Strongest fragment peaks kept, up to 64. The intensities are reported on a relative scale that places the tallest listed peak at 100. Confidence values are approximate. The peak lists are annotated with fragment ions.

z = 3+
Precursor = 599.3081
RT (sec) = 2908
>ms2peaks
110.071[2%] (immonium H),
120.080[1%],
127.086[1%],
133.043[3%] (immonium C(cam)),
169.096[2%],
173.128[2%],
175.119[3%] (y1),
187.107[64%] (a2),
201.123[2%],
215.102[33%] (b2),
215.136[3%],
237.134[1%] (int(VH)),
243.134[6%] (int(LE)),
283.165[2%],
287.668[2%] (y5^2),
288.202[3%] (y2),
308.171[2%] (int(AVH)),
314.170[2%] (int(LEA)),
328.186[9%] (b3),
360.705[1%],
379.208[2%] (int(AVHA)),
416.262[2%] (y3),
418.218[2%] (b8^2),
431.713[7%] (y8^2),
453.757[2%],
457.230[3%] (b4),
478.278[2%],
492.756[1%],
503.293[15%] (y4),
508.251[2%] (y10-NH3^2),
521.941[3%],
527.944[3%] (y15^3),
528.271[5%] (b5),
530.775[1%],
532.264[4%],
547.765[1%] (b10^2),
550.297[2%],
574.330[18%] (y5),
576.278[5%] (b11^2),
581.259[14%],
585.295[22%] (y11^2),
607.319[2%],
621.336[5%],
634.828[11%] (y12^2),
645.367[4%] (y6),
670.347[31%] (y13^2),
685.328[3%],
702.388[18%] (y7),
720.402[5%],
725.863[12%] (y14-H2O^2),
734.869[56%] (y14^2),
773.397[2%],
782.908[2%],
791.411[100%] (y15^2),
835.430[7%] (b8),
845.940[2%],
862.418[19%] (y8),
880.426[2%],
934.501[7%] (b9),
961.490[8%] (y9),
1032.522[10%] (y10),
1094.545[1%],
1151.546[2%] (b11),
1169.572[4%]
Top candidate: DVLEAVHAVC[+57.0215]GAASQLR
Posterior probability: 0.99
Close rivals: none
Theoretical neutral mass: 1794.9047 Da; Matched intensity: 87%; Neutral mass: 1794.902 Da; Order taken from the database: D1-V2

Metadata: Sample details: run type: standard. Fragmentation type: HCD. These are synthetic peptides, not a digest.